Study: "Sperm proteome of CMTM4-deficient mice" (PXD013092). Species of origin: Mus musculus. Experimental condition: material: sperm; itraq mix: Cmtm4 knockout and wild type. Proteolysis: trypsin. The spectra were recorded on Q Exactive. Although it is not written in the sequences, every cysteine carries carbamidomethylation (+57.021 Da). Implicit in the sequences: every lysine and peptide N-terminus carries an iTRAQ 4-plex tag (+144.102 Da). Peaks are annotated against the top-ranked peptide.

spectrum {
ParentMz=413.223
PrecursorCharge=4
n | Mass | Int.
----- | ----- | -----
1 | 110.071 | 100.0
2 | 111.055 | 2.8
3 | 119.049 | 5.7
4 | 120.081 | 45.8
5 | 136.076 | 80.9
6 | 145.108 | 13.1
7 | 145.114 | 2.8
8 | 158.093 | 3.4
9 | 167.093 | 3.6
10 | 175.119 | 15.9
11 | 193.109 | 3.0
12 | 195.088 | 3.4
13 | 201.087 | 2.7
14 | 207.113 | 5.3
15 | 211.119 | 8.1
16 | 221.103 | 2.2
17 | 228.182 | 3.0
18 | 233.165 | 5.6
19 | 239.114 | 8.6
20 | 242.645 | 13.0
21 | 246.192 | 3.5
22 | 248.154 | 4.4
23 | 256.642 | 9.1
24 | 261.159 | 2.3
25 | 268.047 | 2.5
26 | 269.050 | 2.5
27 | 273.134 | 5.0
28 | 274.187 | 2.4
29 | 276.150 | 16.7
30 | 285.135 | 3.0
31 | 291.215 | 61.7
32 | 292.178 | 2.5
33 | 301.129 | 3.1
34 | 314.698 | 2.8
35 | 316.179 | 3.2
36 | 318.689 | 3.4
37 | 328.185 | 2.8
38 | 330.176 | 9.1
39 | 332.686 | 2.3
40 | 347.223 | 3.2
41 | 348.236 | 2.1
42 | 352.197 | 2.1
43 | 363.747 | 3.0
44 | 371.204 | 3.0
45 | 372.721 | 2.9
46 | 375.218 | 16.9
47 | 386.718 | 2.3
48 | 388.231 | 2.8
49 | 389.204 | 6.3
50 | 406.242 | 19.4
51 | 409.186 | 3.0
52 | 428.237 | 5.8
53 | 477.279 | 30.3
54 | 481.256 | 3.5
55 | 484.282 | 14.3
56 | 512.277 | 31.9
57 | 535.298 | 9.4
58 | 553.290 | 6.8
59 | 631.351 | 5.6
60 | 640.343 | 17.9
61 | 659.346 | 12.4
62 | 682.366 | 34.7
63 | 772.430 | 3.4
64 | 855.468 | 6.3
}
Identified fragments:
y1+ +K: 291.215
y2+ +D: 406.242
y3+ +A: 477.279
y4+ +Y: 640.343
y5++ +H: 389.204
b1+ +M: 276.150
b2+ +V: 375.218
b3+ +H: 512.277
b3++: 256.642
b4+ +F: 659.346
b4++: 330.176
b5+ +L: 772.430
b5++: 386.718
y1-NH3+: 274.187
y2-H2O+: 388.231
b6-H2O+: 855.468
b6-H2O++: 428.237
a1+: 248.154
a2+: 347.223
a3+: 484.282
a4+: 631.351
int TH-CO: 211.119
int TH-H2O: 221.103
int FL-CO: 233.165
int TH: 239.114
int FL: 261.159
int HY-CO: 273.134
int HF: 285.135
int HY: 301.129
int LTH: 352.197
immonium H: 110.071
immonium F: 120.081
immonium Y: 136.076
tag ion: 145.108
Candidate sequences:
  MVHFLTHYADK, 99%
Modified residues: only the fixed ones
Elemental formula: C71[13C]6H116N18[15N]2O18S
Monoisotopic mass: 1648.8639 Da
Matched intensity: 78%
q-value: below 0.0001
Organism: Mus musculus
Precursor neutral mass: 1648.863 Da
Order taken from the database: none